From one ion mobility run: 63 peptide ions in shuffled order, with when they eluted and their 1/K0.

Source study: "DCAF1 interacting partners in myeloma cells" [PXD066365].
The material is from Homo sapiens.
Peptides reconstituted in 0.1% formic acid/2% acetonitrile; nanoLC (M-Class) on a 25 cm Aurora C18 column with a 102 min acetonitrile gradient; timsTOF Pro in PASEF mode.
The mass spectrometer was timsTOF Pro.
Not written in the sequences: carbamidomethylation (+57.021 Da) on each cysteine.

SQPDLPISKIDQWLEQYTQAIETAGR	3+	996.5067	115.6	1.043
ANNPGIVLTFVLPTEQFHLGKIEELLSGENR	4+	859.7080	112.8	0.999
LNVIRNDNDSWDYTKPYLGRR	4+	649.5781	70.2	0.862
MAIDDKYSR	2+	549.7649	37.7	0.869
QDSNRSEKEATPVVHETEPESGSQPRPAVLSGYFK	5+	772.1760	65.3	0.972
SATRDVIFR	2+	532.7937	40.1	0.839
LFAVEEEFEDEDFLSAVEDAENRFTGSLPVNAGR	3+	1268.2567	116.0	1.163
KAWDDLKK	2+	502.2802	36.7	0.803
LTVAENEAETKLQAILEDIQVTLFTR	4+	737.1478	118.7	0.958
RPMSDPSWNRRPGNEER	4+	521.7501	34.9	0.775
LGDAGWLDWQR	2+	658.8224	91.0	0.913
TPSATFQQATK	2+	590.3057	38.9	0.867
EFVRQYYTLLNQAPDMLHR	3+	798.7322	92.9	1.016
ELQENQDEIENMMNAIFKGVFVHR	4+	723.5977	113.1	0.924
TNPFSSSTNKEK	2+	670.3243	14.4	0.946
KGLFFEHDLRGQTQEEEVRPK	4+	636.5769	56.4	0.850
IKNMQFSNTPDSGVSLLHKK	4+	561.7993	56.8	0.880
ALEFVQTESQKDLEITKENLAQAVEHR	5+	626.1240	91.3	0.867
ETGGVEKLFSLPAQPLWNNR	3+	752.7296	99.4	0.874
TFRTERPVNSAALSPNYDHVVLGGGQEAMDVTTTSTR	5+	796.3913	79.3	1.039
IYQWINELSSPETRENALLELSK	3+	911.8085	102.1	0.992
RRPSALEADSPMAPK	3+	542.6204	39.5	0.824
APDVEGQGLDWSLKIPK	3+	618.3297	87.9	0.853
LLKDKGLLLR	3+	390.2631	49.4	0.754
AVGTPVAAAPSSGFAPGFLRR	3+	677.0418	80.6	0.941
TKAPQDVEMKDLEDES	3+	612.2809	56.7	0.780
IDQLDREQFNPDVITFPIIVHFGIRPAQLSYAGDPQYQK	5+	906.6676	108.0	1.037
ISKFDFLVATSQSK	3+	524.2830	73.5	0.765
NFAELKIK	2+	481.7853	50.2	0.835
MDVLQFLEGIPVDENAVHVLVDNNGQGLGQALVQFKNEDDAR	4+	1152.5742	116.2	1.018
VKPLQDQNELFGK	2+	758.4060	56.5	1.011
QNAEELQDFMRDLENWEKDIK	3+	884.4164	109.3	1.053
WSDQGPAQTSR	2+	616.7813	36.1	0.879
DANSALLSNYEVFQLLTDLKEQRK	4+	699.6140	106.9	0.901
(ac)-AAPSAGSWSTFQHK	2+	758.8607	66.3	1.033
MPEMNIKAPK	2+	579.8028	49.1	0.899
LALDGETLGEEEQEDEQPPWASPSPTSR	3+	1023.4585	92.8	1.001
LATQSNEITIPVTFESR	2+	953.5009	88.8	1.113
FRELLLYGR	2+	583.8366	67.1	0.909
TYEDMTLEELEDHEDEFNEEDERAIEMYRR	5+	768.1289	97.0	0.952
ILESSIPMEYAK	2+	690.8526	74.0	1.002
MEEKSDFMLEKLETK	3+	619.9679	65.1	0.854
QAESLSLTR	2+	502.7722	43.6	0.814
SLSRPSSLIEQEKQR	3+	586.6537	42.9	0.848
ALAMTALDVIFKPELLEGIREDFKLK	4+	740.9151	112.2	0.956
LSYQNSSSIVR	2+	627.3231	49.1	0.900
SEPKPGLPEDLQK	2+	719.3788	48.7	0.962
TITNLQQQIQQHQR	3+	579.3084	50.7	0.821
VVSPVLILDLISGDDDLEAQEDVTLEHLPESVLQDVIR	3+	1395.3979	118.9	1.321
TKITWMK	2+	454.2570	40.4	0.775
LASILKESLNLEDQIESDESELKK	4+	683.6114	98.7	0.891
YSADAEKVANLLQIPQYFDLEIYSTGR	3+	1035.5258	112.1	1.034
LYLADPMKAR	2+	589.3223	57.6	0.939
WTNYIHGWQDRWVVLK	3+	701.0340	90.7	0.897
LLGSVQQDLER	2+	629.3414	63.8	0.918
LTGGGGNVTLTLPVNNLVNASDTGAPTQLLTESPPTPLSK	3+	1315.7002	108.4	1.191
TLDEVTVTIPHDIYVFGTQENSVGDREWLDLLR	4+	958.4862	111.2	0.944
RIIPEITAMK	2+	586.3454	62.1	0.883
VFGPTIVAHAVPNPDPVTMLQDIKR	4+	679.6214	97.3	0.961
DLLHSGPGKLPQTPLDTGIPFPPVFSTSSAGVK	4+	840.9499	106.4	1.044
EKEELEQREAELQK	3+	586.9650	38.7	0.836
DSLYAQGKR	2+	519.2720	13.1	0.851
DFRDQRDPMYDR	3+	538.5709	45.4	0.777